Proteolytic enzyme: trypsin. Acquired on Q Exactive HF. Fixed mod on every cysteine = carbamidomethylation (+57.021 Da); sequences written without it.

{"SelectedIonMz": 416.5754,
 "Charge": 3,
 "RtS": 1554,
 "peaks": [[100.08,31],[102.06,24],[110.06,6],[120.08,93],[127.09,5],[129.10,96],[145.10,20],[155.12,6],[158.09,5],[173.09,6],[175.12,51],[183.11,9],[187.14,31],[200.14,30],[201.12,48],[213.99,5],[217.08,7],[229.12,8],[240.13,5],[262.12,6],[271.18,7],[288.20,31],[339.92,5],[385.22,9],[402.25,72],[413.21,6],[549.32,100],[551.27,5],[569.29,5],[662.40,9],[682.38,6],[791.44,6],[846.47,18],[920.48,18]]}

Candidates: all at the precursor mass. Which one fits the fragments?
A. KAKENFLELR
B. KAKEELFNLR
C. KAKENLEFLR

B
Matched b and y ions by option: 5 for A, 9 for B and 5 for C.

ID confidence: 0.99
Interpreted peaks: 549.32 (y4) | 120.08 (imm F) | 402.25 (y3) | 175.12 (y1) | 288.20 (y2) | 200.14 (b2) | 102.06 (imm E) | 846.47 (b7) | 920.48 (y7) | 183.11 (b2-17) | 662.40 (y5) | 385.22 (y3-17) | 271.18 (y2-17) | 791.44 (y6) | 682.38 (b6-17) | 262.12 (FN internal) | 158.09 (y1-17) | 569.29 (b5-17)